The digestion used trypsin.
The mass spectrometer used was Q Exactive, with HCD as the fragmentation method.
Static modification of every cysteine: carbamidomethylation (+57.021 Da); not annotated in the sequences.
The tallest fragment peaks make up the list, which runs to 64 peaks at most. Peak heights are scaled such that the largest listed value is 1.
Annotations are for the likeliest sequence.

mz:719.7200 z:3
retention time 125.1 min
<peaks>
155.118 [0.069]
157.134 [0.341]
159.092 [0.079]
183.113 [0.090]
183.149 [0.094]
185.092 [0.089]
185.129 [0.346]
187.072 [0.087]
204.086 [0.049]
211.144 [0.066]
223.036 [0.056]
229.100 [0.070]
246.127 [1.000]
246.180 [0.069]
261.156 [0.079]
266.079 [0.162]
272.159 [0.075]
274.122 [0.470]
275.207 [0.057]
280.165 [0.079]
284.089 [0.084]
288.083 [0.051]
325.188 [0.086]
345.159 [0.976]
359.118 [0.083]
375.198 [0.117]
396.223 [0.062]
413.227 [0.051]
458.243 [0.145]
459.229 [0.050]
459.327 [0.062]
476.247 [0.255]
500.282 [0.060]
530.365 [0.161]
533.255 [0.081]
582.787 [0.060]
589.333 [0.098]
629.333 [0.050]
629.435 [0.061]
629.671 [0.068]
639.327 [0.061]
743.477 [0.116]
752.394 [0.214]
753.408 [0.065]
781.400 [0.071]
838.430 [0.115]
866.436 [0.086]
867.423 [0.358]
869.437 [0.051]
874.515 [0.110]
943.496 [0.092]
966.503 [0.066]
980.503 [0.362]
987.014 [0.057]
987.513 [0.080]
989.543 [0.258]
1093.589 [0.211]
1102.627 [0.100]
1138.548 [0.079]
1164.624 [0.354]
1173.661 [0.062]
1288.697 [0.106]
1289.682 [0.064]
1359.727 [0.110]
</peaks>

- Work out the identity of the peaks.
  * 275.207 = y2 +KK
* 459.327 = y4 +AL
* 530.365 = y5 +A
* 629.435 = y6 +V
* 743.477 = y7 +N
* 874.515 = y8 +M
* 989.543 = y9 +D
* 1102.627 = y10 +L
* 1173.661 = y11 +A
* 1288.697 = y12 +D
* 1359.727 = y13 +A
* 781.400 = y15 2+ +AM
* 838.430 = y16 2+ +N
* 943.496 = y18 2+ +PL
* 629.333 = y18 3+
* 987.014 = y19 2+ +S
* 185.129 = b2 +LA
* 272.159 = b3 +S
* 157.134 = a2
* 274.122 = AMA internal
* 325.188 = PLN internal
* 345.159 = MNV internal
* 396.223 = PLNA internal
* 629.671 = y18 3+ isotope
* 987.513 = y19 2+ isotope

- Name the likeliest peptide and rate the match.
  LASPLNAMADALDMNVAALKK
Conf.: confident